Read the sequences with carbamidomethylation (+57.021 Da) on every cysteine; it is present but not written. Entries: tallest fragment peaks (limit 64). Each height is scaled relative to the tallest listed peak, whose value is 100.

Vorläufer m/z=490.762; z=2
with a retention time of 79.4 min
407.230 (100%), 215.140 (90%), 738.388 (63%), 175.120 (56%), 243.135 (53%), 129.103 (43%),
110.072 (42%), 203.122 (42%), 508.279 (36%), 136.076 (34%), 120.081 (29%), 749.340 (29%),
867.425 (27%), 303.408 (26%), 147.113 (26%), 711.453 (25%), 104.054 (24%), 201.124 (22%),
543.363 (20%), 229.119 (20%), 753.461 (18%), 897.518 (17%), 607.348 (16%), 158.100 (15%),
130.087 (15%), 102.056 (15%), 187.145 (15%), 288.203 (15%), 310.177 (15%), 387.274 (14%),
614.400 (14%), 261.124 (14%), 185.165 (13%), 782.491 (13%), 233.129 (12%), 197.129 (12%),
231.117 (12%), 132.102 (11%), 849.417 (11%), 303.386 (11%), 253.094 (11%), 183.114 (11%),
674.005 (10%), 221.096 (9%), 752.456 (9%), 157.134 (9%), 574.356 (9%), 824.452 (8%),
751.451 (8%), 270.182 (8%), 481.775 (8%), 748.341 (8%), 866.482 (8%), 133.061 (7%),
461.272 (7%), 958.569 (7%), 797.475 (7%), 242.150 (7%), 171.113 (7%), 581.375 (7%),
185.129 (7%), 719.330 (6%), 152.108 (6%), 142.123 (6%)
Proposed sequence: LEMVTPYK, almost certain
Modifications: none | Chemical formula: C45H73N9O13S | Calculated mass: 979.5049 Da | Share of listed intensity explained: 44% | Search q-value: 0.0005 | Protein match: Ubiquinone biosynthesis protein COQ9, mitochondrial (Coq9, Q8MKN0) | Position in protein: 197-204 | Measured neutral mass: 979.509 Da | Residues whose order the peaks leave open: none
Ions assigned: {"102.056": "immonium E", "104.054": "immonium M", "129.103": "y1-H2O", "130.087": "y1-NH3", "136.076": "immonium Y", "147.113": "y1", "215.140": "a2", "243.135": "b2", "310.177": "y2", "407.230": "y3", "508.279": "y4", "607.348": "y5", "738.388": "y6", "849.417": "y7-H2O", "867.425": "y7"}

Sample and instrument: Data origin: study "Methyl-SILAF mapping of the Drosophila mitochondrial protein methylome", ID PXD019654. This sample is of Drosophila melanogaster origin. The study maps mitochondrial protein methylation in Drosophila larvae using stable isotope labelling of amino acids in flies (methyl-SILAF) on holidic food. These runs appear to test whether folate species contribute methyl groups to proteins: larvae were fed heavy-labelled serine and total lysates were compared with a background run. Digestion was done with trypsin. Fragmentation method: HCD.